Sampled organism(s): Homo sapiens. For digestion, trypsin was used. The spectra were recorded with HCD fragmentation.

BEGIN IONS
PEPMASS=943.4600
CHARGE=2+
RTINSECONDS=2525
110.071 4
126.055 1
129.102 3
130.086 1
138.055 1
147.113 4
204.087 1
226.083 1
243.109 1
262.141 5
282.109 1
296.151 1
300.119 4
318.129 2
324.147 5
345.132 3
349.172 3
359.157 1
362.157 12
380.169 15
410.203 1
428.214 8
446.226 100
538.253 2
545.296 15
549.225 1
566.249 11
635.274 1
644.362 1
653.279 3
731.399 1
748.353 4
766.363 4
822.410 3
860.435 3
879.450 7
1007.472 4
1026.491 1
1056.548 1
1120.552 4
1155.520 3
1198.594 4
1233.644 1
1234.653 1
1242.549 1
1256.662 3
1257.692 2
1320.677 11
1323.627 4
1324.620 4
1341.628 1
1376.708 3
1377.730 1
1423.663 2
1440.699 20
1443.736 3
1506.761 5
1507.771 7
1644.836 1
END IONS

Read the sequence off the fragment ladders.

A precursor at m/z 943.4600 with charge 2+ means a neutral mass of 1884.905 Da.

y series read C-terminus first; origin at water plus a proton (19.018):
y1 147.113: +128.095 = K
y2 262.141: +115.028 = D
y3 349.172: +87.031 = S
y4 446.226: +97.054 = P
y5 545.296: +99.070 = V
y6 644.362: +99.066 = V
y7 731.399: +87.037 = S
y8 860.435: +129.036 = E
y9 1007.472: +147.037 = M(+15.99)
y10 1120.552: +113.080 = L/I
y11 1233.644: +113.092 = L/I
y12 1320.677: +87.033 = S
y13 1506.761: +186.084 = W
MH+ minus the last y ion: 379.15 = an unresolved gap

b ladder as read from the N-terminus, with a proton (1.007) as the base:
b2 243.109: +242.102 = perhaps N + Q (order unknown)
b3 380.169: +137.060 = H
b4 566.249: +186.080 = W
b5 653.279: +87.030 = S
b6 766.363: +113.084 = L/I
b7 879.450: +113.087 = L/I
b8 1026.491: +147.041 = M(+15.99)
b9 1155.520: +129.029 = E
b10 1242.549: +87.029 = S
b11 1341.628: +99.079 = V
b12 1440.699: +99.071 = V

These steps get as far as [242.102]HWSLLM(ox)ESVVPSDK, leaving the gaps open. I and L are not distinguished.

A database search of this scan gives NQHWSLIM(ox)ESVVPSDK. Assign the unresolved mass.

242.102 = NQ (calculated 242.102)
Whole peptide: calculated 1884.904 Da, measured 1884.905.

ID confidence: 0.99
Identified fragments: 147.113 is y1 | 262.141 is y2 | 349.172 is y3 | 446.226 is y4 | 545.296 is y5 | 644.362 is y6 | 731.399 is y7 | 860.435 is y8 | 1007.472 is y9 | 1120.552 is y10 | 1233.644 is y11 | 1320.677 is y12 | 1506.761 is y13 | 822.410 is y14 2+ | 243.109 is b2 | 380.169 is b3 | 566.249 is b4 | 653.279 is b5 | 766.363 is b6 | 879.450 is b7 | 1026.491 is b8 | 1155.520 is b9 | 1242.549 is b10 | 1341.628 is b11 | 1440.699 is b12 | 129.102 is y1-H2O | 130.086 is y1-NH3 | 428.214 is y4-H2O | 226.083 is b2-NH3 | 362.157 is b3-H2O | 549.225 is b4-NH3 | 635.274 is b5-H2O | 748.353 is b6-H2O | 1323.627 is b11-H2O | 1376.708 is b12-CH4SO | 1423.663 is b12-NH3 | 538.253 is a4 | 282.109 is internal PSD-H2O | 296.151 is internal HW-CO | 300.119 is internal PSD | 324.147 is internal HW | 110.071 is imm H | 1234.653 is y11 isotope | 1324.620 is b11-H2O isotope | 1507.771 is y13 isotope